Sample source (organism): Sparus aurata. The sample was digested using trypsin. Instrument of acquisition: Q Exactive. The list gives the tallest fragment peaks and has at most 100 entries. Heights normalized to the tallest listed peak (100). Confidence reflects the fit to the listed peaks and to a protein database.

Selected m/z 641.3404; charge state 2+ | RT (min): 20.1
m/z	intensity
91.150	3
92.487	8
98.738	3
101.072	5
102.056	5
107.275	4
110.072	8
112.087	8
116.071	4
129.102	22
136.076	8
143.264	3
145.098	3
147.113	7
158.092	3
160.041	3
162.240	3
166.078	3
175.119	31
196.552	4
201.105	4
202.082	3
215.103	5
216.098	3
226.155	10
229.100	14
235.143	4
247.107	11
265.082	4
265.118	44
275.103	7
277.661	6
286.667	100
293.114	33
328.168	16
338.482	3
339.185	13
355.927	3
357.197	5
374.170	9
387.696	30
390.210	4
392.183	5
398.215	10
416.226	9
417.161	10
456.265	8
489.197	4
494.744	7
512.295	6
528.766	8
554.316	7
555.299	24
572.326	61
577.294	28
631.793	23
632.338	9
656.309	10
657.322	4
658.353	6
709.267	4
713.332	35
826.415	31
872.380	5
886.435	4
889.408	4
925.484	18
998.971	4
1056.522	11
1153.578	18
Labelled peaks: y1 +R at 175.119 | y4 +ASG at 390.210 | y6 +HE at 656.309 | y7 +G at 713.332 | y8 +L at 826.415 | y9 +V at 925.484 | y10 +M at 1056.522 | y10++ at 528.766 | y11 +P at 1153.578 | y11++ at 577.294 | b2 +KP at 226.155 | b3 +M at 357.197 | b4 +V at 456.265 | y1-NH3 at 158.092 | b3-H2O at 339.185 | prec-H2O++ at 632.338 | internal-ASG at 216.098 | internal-PMV at 328.168 | E immonium at 102.056 | H immonium at 110.072 | R-NH3 immonium at 112.087
Matches:
1. KPMVLGHEASGR - high, 99%
Modifications: none
Formula: C54H92N18O16S
Calculated monoisotopic mass: 1280.6659 Da
Error: +0.2 ppm
Bond coverage: 8 of 11
Taxon: Sparus aurata
Order taken from the database: H7-E8, A9-G11